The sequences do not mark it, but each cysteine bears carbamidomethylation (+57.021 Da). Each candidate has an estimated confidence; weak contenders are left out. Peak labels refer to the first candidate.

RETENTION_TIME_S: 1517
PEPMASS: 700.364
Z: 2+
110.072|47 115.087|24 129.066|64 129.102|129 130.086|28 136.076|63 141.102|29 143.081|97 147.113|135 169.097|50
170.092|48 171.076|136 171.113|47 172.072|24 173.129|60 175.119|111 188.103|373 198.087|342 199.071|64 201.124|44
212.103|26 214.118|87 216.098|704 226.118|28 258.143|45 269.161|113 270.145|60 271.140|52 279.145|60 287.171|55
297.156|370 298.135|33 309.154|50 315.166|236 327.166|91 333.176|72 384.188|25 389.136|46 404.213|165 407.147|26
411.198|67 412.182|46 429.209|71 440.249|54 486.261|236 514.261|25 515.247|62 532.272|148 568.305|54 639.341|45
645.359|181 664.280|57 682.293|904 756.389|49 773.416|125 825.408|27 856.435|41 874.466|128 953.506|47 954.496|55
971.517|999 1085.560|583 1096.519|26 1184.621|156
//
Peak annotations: internal-AG (129.066), y1-H2O (129.102), y1-NH3 (130.086), y1 (147.113), internal-TV-CO (173.129), a2 (188.103), b2-H2O (198.087), b2-NH3 (199.071), internal-TV (201.124), internal-NP (212.103), internal-VN (214.118), b2 (216.098), y2-H2O (258.143), a3 (287.171), b3-H2O (297.156), internal-PTQ-H2O (309.154), b3 (315.166), internal-PTQ (327.166), y3 (333.176), y4 (404.213), b4-H2O (411.198), b4-NH3 (412.182), b4 (429.209), internal-PTQL (440.249), y9++ (486.261), y5-H2O (514.261), y5-NH3 (515.247), y5 (532.272), internal-PTQLQ (568.305), y6 (645.359), y7-NH3 (756.389), y7 (773.416), y8 (874.466), y9-H2O (953.506), y9-NH3 (954.496), y9 (971.517), y10 (1085.560), y11 (1184.621)
Hits:
  NTVNPTQLQAGEK, 0.99
Modified residues: none; Monoisotopic mass: 1398.7103 Da; Cleavages seen: 10 of 12; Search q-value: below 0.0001; Protein: Peptidase (FRAAL2825, Q0RLY4); Species: Frankia alni

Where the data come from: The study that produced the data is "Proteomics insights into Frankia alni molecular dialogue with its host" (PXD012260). The material is from Frankia alni ACN14a. The sample: strain: ACN14a. Protease for the digest: trypsin. Spectra were acquired on Q Exactive.